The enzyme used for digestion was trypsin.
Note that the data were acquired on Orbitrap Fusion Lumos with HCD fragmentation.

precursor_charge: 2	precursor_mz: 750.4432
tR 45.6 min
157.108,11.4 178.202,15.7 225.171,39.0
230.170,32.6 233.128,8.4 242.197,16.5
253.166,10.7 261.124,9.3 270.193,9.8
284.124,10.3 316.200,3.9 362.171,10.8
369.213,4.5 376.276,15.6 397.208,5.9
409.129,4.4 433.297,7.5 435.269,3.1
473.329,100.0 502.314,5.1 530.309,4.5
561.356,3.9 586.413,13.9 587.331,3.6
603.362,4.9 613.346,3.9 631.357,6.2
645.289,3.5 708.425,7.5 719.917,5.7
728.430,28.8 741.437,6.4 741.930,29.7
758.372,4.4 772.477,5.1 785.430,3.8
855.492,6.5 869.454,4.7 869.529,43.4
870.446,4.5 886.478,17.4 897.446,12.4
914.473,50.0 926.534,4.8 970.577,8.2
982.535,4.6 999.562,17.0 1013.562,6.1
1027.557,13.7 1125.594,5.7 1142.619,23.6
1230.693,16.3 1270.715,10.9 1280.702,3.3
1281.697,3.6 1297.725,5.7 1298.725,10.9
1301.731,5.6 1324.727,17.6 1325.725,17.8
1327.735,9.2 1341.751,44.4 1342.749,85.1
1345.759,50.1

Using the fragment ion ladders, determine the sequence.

Precursor m/z 750.4432, charge 2+, neutral mass 1498.872 Da.

The y-ion series, read from the C-terminus, with a start of 19.018 (water plus a proton):
y1 376.276: +357.258 = K(+229.16)
y2 473.329: +97.053 = P
y3 586.413: +113.084 = L/I
y ion 772.477: +186.064 = possibly W, or A + D, or E + G (order not shown)
y ion 869.529: +97.052 = P
y ion 970.577: +101.048 = T
y ion 1230.693: +260.116 = possibly L/I + M(+15.99), or P + Y (order not shown)
How far from the last y ion to MH+? 269.19 = possibly L/I + R (order not shown)

Reading the b ions from the N-terminus, with a proton (1.007) as the start:
b2 270.193: +269.186 = possibly L/I + R (order not shown)
b4 530.309: +260.116 = possibly L/I + M(+15.99), or P + Y (order not shown)
b5 631.357: +101.048 = T
b7 785.430: +154.073 = possibly G + P (order not shown)
b8 914.473: +129.043 = E
b9 1027.557: +113.084 = L/I
End of the b ladder to MH+ - H2O: 454.31 = possibly K(+229.16) + P (order not shown)

b 785.430 plus y 772.477 differs from the neutral mass plus two protons by 57.02 = G

Sequence with mass gaps: [269.186][260.116]TPGELPK(tmt). L stands for leucine or isoleucine, which have the same mass.

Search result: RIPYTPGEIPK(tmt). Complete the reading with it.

RI weighs 269.185, for the gap of 269.186.
PY weighs 260.116, for the gap of 260.116.
Calculated mass 1498.871 Da; observed 1498.872 Da.

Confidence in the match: 0.99
Fragment ions: 230.170 -> tag ion, 242.197 -> a2, 253.166 -> b2-NH3, 270.193 -> b2, 284.124 -> int. PGE, 362.171 -> int. PYT, 376.276 -> y1, 397.208 -> int. PGEI, 435.269 -> y6^2+, 473.329 -> y2, 502.314 -> a4, 530.309 -> b4, 586.413 -> y3, 603.362 -> a5, 613.346 -> b5-H2O, 631.357 -> b5, 645.289 -> int. PYTPGE, 741.437 -> p-H2O^2+, 741.930 -> p-NH3^2+, 772.477 -> y5, 785.430 -> b7, 869.529 -> y6, 886.478 -> a8, 897.446 -> b8-NH3, 914.473 -> b8, 970.577 -> y7, 999.562 -> a9, 1027.557 -> b9, 1230.693 -> y9